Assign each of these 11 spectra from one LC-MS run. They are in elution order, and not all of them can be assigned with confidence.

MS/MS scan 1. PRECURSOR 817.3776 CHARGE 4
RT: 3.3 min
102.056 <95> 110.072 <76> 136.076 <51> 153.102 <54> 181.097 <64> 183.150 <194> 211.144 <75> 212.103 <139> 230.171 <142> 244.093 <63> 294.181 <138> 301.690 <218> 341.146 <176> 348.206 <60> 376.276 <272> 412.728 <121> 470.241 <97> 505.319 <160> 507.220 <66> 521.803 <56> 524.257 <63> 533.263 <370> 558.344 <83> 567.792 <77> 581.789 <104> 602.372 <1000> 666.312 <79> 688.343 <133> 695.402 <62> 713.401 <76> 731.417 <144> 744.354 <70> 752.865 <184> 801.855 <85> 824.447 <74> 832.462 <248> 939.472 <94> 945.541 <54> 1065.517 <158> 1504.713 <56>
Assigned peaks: 376.28: y1 | 505.32: y2 | 602.37: y3 | 301.69: y3^2 | 731.42: y4 | 832.46: y5 | 945.54: y6 | 521.80: y7^2 | 558.34: b3 | 695.40: b4 | 348.21: b4^2 | 824.45: b5 | 412.73: b5^2 | 939.47: b6 | 470.24: b6^2 | 801.86: b12^2 | 713.40: y4-H2O | 1065.52: b8-H3PO4 | 533.26: b8-H3PO4^2 | 581.79: b9-H3PO4^2 | 688.34: b11-H3PO4^2 | 1504.71: b12-H3PO4 | 752.87: b12-H3PO4^2 | 183.15: int PL-CO | 211.14: int PL | 212.10: int PN | 244.09: int NE | 341.15: int NEP | 102.06: Imm-E | 110.07: Imm-H | 230.17: whole tag
Peptide: [TMT6plex]-ITNHEDGS[Phospho]PVNEPNETT[Phospho]PLTEPEK[TMT6plex]
Certainty: fair
Lower-ranked matches: [TMT6plex]-ITNHEDGS[Phospho]PVNEPNET[Phospho]TPLTEPEK[TMT6plex] - speculative

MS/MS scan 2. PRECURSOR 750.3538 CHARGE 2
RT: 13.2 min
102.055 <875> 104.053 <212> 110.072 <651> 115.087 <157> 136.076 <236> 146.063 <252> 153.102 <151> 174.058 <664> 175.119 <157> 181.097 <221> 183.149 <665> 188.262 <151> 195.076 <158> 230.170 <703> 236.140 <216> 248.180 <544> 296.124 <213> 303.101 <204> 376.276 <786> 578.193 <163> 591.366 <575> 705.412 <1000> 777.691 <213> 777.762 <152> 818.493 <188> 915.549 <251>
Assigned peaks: 376.28: y1 | 591.37: y3 | 705.41: y4 | 818.49: y5 | 915.55: y6 | 174.06: b1 | 303.10: b2 | 146.06: a1 | 102.06: Imm-E | 104.05: Imm-M | 230.17: whole tag
Peptide: [Acetyl]-METT[Phospho]PLNSQK[TMT6plex]
Certainty: fair
Lower-ranked matches: [Acetyl]-MET[Phospho]TPLNSQK[TMT6plex] - speculative

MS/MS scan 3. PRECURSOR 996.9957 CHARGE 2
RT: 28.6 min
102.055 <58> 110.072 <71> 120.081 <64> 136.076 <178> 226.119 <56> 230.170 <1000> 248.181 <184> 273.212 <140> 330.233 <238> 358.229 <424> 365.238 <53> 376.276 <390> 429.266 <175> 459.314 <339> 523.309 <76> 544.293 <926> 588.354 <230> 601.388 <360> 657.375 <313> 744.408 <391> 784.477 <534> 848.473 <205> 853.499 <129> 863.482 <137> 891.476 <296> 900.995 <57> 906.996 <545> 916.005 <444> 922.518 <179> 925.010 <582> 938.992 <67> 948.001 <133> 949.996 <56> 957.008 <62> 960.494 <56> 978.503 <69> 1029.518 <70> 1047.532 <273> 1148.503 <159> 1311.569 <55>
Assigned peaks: 376.28: y1 | 523.31: y2 | 848.47: y5 | 358.23: b1 | 429.27: b2 | 544.29: b3 | 657.38: b4 | 744.41: b5 | 891.48: b6 | 978.50: b7 | 459.31: y2-CH4SO | 588.35: y3-CH4SO | 784.48: y5-CH4SO | 960.49: b7-H2O | 1047.53: b8-H3PO4 | 330.23: a1 | 863.48: a6 | 948.00: precursor-H3PO4^2 | 102.06: Imm-E | 120.08: Imm-F | 230.17: whole tag
Peptide: [TMT6plex]-QADLSFSS[Phospho]PVEM[Oxidation]K[TMT6plex]
Certainty: good
Lower-ranked matches: nothing close

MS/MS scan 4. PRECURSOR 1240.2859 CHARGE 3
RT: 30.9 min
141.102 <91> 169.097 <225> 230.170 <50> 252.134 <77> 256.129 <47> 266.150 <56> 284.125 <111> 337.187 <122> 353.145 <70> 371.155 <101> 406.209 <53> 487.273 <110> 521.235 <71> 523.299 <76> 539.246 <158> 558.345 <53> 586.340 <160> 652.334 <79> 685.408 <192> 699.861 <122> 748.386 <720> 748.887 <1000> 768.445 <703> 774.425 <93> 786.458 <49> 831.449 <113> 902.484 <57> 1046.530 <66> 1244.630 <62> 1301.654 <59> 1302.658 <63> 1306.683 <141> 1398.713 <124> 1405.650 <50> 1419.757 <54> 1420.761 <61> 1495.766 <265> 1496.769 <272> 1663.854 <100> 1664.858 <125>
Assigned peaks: 523.30: y5 | 774.43: y8 | 831.45: y9 | 902.48: y10 | 1046.53: y12 | 1244.63: y14 | 1301.65: y15 | 1398.71: y16 | 699.86: y16^2 | 1495.77: y17 | 748.39: y17^2 | 1663.85: y19 | 487.27: b2 | 586.34: b3 | 685.41: b4 | 786.46: b5 | 768.45: b5-H2O | 1306.68: b11-H3PO4 | 1419.76: b12-H3PO4 | 558.35: a3 | 141.10: int PA-CO | 169.10: int PA | 252.13: int PPG | 256.13: int SPA | 266.15: int PPA | 284.13: int PAD | 337.19: int PPAA | 371.16: int PADS | 406.21: int PGPPG | 539.25: int PADSPA | 230.17: whole tag | 748.89: y17^2 isotope | 1302.66: y15 isotope | 1420.76: b12-H3PO4 isotope | 1496.77: y17 isotope | 1664.86: y19 isotope
Peptide: [TMT6plex]-EQVVTPPAAS[Phospho]DIPADSPAPAPPGPTGSAGPPGPPGPR
Certainty: tentative
Lower-ranked matches: [TMT6plex]-EQVVT[Phospho]PPAASDIPADSPAPAPPGPTGSAGPPGPPGPR - speculative; [TMT6plex]-EQVVTPPAASDIPADS[Phospho]PAPAPPGPTGSAGPPGPPGPR - speculative

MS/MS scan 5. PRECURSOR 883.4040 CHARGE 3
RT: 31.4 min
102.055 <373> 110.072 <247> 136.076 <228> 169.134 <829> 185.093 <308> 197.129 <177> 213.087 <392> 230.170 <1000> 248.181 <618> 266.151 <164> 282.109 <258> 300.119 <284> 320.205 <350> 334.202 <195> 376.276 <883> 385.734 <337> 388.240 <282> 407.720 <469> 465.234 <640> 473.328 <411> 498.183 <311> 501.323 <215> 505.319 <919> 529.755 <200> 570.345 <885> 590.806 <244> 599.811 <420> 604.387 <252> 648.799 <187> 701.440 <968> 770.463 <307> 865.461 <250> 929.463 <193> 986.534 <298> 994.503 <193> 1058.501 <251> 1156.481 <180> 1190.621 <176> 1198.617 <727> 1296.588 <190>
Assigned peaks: 376.28: y1 | 505.32: y2 | 604.39: y3 | 701.44: y4 | 1296.59: y9 | 648.80: y9^2 | 388.24: b2 | 501.32: b3 | 1156.48: b8 | 770.46: y5-H3PO4 | 385.73: y5-H3PO4^2 | 986.53: y7-H3PO4 | 1198.62: y9-H3PO4 | 599.81: y9-H3PO4^2 | 570.35: b4-H3PO4 | 929.46: b7-H3PO4 | 1058.50: b8-H3PO4 | 473.33: a3 | 169.13: int PV-CO | 185.09: int PD-CO | 197.13: int PV | 213.09: int PD | 282.11: int PDS-H2O | 300.12: int PDS | 102.06: Imm-E | 230.17: whole tag
Peptide: [TMT6plex]-ASLS[Phospho]PM[Oxidation]DEPVPDSES[Phospho]PVEK[TMT6plex]
Certainty: firm
Lower-ranked matches: nothing close

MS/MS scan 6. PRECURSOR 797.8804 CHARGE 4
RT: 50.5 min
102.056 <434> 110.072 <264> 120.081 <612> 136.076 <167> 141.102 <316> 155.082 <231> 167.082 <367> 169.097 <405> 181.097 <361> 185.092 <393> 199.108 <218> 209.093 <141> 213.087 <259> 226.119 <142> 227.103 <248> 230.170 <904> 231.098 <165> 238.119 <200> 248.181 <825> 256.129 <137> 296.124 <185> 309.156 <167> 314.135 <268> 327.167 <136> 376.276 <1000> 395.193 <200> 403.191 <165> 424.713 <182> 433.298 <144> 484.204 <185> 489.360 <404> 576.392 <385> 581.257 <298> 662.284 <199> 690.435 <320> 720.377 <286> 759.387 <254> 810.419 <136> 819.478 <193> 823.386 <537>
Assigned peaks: 376.28: y1 | 489.36: y2 | 576.39: y3 | 690.44: y4 | 819.48: y5 | 823.39: b5-H3PO4 | 102.06: Imm-E | 120.08: Imm-F | 230.17: whole tag
Peptide: [TMT6plex]-DFM[Oxidation]TT[Phospho]PPC[Carbamidomethyl]ITTETISTTM[Oxidation]ENSLK[TMT6plex]
Certainty: tentative
Lower-ranked matches: [TMT6plex]-DFM[Oxidation]T[Phospho]TPPC[Carbamidomethyl]ITTETISTTM[Oxidation]ENSLK[TMT6plex] - speculative

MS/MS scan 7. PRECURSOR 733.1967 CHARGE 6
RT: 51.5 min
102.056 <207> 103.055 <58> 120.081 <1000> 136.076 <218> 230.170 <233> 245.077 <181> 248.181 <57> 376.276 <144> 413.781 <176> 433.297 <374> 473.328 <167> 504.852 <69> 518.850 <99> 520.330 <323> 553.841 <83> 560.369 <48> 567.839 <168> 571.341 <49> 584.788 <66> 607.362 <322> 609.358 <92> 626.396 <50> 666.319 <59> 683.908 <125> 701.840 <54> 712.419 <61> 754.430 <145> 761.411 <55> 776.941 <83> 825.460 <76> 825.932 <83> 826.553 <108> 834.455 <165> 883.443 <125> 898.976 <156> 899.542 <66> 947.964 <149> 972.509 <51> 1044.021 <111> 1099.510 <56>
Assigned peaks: 376.28: y1 | 433.30: y2 | 520.33: y3 | 607.36: y4 | 754.43: y5 | 825.46: y6 | 567.84: b6^2 | 761.41: b10^2 | 825.93: b11^2 | 883.44: b12^2 | 947.96: b13^2 | 826.55: b4-H3PO4 | 413.78: b4-H3PO4^2 | 518.85: b6-H3PO4^2 | 609.36: b7-H2O^2 | 626.40: b8-H3PO4^2 | 683.91: b9-H3PO4^2 | 712.42: b10-H3PO4^2 | 776.94: b11-H3PO4^2 | 834.46: b12-H3PO4^2 | 898.98: b13-H3PO4^2 | 972.51: b14-H3PO4^2 | 245.08: int ED | 102.06: Imm-E | 120.08: Imm-F | 136.08: Imm-Y | 230.17: whole tag
Peptide: [TMT6plex]-VK[TMT6plex]AS[Phospho]PITNDGEDEFVPSDGLDK[TMT6plex]DEY[Phospho]AFSSGK[TMT6plex]
Certainty: fair
Lower-ranked matches: [TMT6plex]-VK[TMT6plex]AS[Phospho]PITNDGEDEFVPS[Phospho]DGLDK[TMT6plex]DEYAFSSGK[TMT6plex] - speculative

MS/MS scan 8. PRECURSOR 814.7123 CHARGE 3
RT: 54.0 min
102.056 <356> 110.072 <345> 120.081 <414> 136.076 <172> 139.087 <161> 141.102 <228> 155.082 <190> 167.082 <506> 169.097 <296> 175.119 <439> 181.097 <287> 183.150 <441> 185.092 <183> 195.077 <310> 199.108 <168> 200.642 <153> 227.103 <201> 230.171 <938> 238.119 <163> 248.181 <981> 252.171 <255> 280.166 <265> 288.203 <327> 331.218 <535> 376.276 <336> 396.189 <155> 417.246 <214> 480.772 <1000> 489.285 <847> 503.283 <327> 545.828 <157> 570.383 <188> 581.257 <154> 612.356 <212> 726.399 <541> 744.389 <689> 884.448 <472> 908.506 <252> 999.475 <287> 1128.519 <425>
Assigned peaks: 175.12: y1 | 288.20: y2 | 417.25: y3 | 744.39: y6 | 331.22: b1 | 612.36: b4 | 726.40: b5 | 884.45: y8-H3PO4 | 999.48: y9-H3PO4 | 1128.52: y10-H3PO4 | 908.51: b7-H3PO4 | 396.19: int PPSN | 102.06: Imm-E | 230.17: whole tag
Peptide: [TMT6plex]-TPPSNLS[Phospho]PIEDAS[Phospho]PTEELR
Certainty: firm
Lower-ranked matches: nothing close

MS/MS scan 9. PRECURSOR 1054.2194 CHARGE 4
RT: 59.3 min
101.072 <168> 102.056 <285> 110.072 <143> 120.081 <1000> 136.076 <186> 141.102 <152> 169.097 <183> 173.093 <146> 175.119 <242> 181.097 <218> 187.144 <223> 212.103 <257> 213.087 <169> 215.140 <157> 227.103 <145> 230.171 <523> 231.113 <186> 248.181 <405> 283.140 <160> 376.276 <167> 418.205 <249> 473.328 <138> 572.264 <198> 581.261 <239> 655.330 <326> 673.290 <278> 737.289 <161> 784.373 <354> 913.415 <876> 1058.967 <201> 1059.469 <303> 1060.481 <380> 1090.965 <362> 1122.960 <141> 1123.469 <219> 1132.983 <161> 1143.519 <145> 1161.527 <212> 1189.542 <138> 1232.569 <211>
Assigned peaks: 175.12: y1 | 418.21: y3 | 737.29: y6 | 1122.96: y17^2 | 655.33: b3 | 784.37: b4 | 913.42: b5 | 1060.48: b6 | 1161.53: b7 | 1232.57: b8 | 673.29: y6-CH4SO | 1090.97: y17-CH4SO^2 | 1143.52: b7-H2O | 173.09: int TA | 187.14: int TI-CO | 215.14: int TI | 227.10: int PE | 101.07: Imm-Q | 102.06: Imm-E | 120.08: Imm-F | 136.08: Imm-Y | 230.17: whole tag | 1123.47: y17^2 isotope
Peptide: [TMT6plex]-YFDEEFTAQTITIT[Phospho]PPEK[TMT6plex]YDDDGM[Oxidation]DGM[Oxidation]DNER
Certainty: tentative
Lower-ranked matches: [TMT6plex]-YFDEEFTAQT[Phospho]ITITPPEK[TMT6plex]YDDDGM[Oxidation]DGM[Oxidation]DNER - speculative; [TMT6plex]-YFDEEFTAQTIT[Phospho]ITPPEK[TMT6plex]YDDDGM[Oxidation]DGM[Oxidation]DNER - speculative; [TMT6plex]-YFDEEFTAQTITITPPEK[TMT6plex]Y[Phospho]DDDGM[Oxidation]DGM[Oxidation]DNER - speculative

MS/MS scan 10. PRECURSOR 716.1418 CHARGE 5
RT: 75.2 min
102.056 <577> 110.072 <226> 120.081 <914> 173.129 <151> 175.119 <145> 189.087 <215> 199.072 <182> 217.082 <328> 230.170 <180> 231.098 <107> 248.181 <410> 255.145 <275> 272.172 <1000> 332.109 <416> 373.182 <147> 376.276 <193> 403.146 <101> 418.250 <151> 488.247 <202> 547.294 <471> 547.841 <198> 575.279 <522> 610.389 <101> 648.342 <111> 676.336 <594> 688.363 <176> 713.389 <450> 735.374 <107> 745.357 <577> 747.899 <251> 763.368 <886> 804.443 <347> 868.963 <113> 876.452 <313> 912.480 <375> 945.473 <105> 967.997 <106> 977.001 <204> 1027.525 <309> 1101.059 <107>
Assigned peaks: 175.12: y1 | 272.17: y2 | 488.25: y4 | 575.28: y5 | 688.36: y6 | 713.39: y12^2 | 418.25: b2 | 547.29: b3 | 676.34: b4 | 763.37: b5 | 876.45: b6 | 255.15: y2-NH3 | 912.48: y8-H2O | 747.90: y13-H3PO4^2 | 804.44: y14-H3PO4^2 | 868.96: y15-H3PO4^2 | 977.00: y17-H3PO4^2 | 1027.53: y18-H3PO4^2 | 1101.06: y19-H3PO4^2 | 745.36: b5-H2O | 945.47: b7-H2O | 648.34: a4 | 735.37: a5 | 189.09: int ES-CO | 199.07: int ES-H2O | 217.08: int ES | 231.10: int TE | 332.11: int SED | 403.15: int SEDA | 102.06: Imm-E | 120.08: Imm-F | 230.17: whole tag
Peptide: [TMT6plex]-STEESLSEDAFTESELS[Phospho]PIREELLSSEPR
Certainty: firm
Lower-ranked matches: nothing close

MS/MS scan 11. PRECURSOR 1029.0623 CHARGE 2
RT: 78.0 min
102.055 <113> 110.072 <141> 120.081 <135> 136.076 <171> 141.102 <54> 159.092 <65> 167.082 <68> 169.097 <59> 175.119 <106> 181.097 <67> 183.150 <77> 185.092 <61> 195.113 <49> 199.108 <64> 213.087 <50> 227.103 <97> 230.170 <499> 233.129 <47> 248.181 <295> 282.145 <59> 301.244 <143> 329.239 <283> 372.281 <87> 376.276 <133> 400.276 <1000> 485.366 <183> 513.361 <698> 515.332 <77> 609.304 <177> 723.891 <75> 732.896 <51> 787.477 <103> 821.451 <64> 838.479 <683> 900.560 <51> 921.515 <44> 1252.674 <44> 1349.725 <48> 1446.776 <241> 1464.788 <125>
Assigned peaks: 175.12: y1 | 515.33: y4 | 838.48: y7 | 329.24: b1 | 400.28: b2 | 513.36: b3 | 821.45: y7-NH3 | 921.52: y8-H3PO4 | 1252.67: y11-H3PO4 | 1349.73: y12-H3PO4 | 1446.78: y13-H3PO4 | 723.89: y13-H3PO4^2 | 301.24: a1 | 372.28: a2 | 485.37: a3 | 167.08: int PS-H2O | 185.09: int PS | 195.11: int PP | 199.11: int PE-CO | 227.10: int PE | 282.15: int PPS | 102.06: Imm-E | 120.08: Imm-F | 230.17: whole tag
Peptide: [TMT6plex]-VAIPPSPFT[Phospho]PPELNLR
Certainty: fair
Lower-ranked matches: [TMT6plex]-VAIPPS[Phospho]PFTPPELNLR - speculative

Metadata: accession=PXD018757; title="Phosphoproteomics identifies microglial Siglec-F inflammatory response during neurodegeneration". Sample source (organism): Mus musculus. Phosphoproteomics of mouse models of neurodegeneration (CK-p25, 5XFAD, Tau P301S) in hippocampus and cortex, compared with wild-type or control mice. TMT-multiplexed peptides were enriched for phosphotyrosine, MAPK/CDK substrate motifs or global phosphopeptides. Recorded for this sample: method: TMT labelled, phosphopeptide enrichment, LC-MS/MS. The digesting enzyme was trypsin. Spectra were acquired by HCD fragmentation.